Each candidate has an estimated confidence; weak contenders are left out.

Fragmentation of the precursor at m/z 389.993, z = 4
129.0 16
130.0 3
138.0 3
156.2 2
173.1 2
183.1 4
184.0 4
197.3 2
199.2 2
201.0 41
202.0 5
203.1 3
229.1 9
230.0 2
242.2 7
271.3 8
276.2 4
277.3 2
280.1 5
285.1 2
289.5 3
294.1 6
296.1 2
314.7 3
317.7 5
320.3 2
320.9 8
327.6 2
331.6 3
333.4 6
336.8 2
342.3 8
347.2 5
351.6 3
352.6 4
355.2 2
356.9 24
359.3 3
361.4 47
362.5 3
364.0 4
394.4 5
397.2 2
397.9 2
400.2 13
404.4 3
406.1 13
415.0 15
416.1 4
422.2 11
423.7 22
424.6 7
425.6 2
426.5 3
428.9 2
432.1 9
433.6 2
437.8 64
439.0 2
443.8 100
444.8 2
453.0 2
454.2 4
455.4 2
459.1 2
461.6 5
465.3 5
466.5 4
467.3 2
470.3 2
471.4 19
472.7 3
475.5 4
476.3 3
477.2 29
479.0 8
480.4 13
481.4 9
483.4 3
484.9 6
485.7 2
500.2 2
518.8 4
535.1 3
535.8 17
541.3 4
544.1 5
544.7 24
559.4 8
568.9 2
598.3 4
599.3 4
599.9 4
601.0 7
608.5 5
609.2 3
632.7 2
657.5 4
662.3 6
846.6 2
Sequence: DLIKKISSIHKFK
Assignment confidence: 99%
Mods: none
Calculated monoisotopic mass: 1555.9450 Da
Bond coverage: 8 of 12
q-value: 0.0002
From protein: Saccharopine dehydrogenase [NADP(+), L-glutamate-forming] (lys9, O59711)
Residues: 297-309
Species: Schizosaccharomyces pombe
Residues the ladder does not order: D1-L2, S7-I9, F12-K13
Fragment ions: y1-H2O = 129.0 | a2 = 201.0 | b2 = 229.1 | y2 = 294.1 | y8^3 = 320.9 | b3 = 342.3 | b7^2 or y10-H2O^3 = 400.2 | y10^3 = 406.1 | y7-H2O^2 = 415.0 | y3 = 422.2 | y7^2 = 423.7 | y11-H2O^3 = 437.8 | y8-H2O^2 or b12^3 = 471.4 | y8^2 = 480.4 | y9^2 = 544.7 | y4 = 559.4 | b5 = 598.3

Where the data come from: Sample source (organism): Schizosaccharomyces pombe OY26. Recorded for this sample: strain: oy26; material: whole cell lysate; extract: in-gel digest with AspN. Enzyme used for proteolysis: Asp-N. Mass spectrometer: LTQ Orbitrap Elite. Fragmentation method: CID. Low-resolution MS/MS; allow 0.5 m/z on fragment masses.